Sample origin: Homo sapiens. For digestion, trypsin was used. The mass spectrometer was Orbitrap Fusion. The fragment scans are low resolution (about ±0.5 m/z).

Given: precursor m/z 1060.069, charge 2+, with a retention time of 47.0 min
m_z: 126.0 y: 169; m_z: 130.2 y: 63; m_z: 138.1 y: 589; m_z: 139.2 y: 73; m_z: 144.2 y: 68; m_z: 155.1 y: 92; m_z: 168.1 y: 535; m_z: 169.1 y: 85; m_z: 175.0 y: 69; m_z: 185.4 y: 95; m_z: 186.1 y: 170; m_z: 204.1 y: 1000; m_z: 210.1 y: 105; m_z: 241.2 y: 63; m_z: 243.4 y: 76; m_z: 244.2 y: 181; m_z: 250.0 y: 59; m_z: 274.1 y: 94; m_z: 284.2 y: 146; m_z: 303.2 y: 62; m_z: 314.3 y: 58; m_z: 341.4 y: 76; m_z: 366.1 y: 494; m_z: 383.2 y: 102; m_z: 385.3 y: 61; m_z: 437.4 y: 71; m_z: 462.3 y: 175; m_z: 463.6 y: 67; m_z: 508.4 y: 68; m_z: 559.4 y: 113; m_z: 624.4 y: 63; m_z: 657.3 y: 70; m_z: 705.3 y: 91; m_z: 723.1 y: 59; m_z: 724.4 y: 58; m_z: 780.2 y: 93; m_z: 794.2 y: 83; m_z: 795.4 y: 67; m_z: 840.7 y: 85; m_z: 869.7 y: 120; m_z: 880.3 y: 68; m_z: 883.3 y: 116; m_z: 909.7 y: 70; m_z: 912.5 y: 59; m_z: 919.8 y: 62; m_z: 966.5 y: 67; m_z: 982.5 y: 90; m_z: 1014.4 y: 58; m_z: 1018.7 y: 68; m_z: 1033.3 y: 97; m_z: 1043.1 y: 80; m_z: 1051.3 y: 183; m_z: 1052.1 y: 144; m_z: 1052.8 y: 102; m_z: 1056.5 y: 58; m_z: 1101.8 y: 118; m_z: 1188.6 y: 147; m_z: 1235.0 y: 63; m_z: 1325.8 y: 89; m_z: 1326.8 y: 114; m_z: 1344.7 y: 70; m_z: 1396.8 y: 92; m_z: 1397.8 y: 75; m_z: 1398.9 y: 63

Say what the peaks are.
175.0: y1, 462.3: y4, 705.3: y6, 1101.8: y9, 1188.6: y10, 1325.8: y11, 155.1: b2, 284.2: b3, 383.2: b4, 624.4: b6, 1018.7: b10, 244.2: y2-H2O, 559.4: y5-H2O, 909.7: y16-H2O^2+, 138.1: b2-NH3, 1396.8: y12 or b13-H2O, 1051.3: prec-H2O^2+

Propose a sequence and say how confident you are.
GPEVQLVAHSPWLKDSLSR
Reliability: confident

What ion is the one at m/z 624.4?
m/z 624.4 is labelled b6, which refers to the first 6 residues (GPEVQL), charge 1+.

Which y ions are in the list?
y1, y4, y6, y9, y10 and y11.

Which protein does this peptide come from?
Complement C4-A (C4A, P0C0L4), residues 105 to 123; it is shared, with other genes numbering 1.